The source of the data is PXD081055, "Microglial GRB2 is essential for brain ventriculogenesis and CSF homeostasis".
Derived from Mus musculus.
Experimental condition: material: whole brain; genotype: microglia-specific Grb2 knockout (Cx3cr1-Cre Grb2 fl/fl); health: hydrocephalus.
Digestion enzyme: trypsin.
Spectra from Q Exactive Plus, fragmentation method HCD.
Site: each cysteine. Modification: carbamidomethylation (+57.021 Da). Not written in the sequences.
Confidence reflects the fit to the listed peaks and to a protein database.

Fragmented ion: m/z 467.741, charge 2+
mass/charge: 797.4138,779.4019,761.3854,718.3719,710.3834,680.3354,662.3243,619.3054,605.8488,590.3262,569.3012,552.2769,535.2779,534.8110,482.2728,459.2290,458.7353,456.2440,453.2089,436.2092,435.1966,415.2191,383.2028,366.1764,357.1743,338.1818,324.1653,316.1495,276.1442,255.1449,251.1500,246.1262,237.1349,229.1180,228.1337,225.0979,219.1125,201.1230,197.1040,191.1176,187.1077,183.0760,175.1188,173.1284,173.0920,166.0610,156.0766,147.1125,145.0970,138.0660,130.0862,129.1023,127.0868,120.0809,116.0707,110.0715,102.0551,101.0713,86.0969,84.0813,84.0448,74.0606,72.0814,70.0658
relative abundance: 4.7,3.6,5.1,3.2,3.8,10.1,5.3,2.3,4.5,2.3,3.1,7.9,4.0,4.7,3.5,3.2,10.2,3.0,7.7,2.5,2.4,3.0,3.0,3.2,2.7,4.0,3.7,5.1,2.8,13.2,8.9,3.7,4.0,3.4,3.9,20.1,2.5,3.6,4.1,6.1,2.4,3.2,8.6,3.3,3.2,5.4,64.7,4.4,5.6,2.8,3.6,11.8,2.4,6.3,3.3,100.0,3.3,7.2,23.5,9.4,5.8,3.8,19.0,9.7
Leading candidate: HSVFGYPK
Confidence: 0.60
Precursor neutral mass: 933.467 Da
Labelled peaks: 110.0715 (imm H), 225.0979 (b2), 72.0814 (imm V), 129.1023 (y1-H2O), 458.7353 (prec-H2O++), 70.0658 (imm P), 84.0813 (imm K-NH3), 120.0809 (imm F), 797.4138 (y7), 147.1125 (y1), 197.1040 (a2), 710.3834 (y6), 324.1653 (b3), 779.4019 (y7-H2O), 130.0862 (y1-NH3), 459.2290 (prec-NH3++)